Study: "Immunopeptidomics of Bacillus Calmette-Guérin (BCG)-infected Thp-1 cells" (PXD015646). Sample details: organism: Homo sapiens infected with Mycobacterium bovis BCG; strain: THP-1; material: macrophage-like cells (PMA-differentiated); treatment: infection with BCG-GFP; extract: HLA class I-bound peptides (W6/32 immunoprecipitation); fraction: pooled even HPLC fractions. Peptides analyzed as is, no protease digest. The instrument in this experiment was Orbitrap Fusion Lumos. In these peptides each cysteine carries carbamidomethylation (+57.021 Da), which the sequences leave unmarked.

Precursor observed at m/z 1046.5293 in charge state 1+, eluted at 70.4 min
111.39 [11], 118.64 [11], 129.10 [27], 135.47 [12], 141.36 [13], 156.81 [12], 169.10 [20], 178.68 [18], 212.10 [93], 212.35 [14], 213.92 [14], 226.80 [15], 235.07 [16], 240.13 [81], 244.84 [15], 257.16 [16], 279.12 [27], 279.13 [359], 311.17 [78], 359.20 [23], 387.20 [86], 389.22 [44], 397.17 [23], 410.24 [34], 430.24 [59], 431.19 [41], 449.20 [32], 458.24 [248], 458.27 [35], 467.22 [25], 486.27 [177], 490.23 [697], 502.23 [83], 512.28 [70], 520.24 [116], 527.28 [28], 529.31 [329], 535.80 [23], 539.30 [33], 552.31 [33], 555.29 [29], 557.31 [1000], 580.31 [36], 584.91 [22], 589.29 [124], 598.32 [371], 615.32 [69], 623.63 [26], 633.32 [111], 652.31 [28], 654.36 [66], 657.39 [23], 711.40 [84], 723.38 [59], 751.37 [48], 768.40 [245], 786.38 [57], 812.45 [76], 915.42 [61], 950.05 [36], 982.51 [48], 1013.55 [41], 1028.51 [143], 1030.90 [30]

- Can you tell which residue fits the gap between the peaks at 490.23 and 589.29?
  Gap 99.06: valine (V), residue mass 99.07.

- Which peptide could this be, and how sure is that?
  #1 APAAFVPNPY, near certain, 99%

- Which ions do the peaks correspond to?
  b6 at 557.31, y4 at 490.23, y2 at 279.13, a6 at 529.31, b5 at 458.24, b8 at 768.40, internal PAAFV at 486.27, precursor-H2O at 1028.51, y5 at 589.29, internal PN at 212.10, internal PAAF at 387.20, b3 at 240.13, b4 at 311.17, b7 at 654.36, a5 at 430.24, b8-NH3 at 751.37, internal AAFV at 389.22, b6-H2O at 539.30, b2 at 169.10

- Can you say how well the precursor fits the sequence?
  Since the calculated m/z is 1046.5306, the error works out to -1.2 ppm.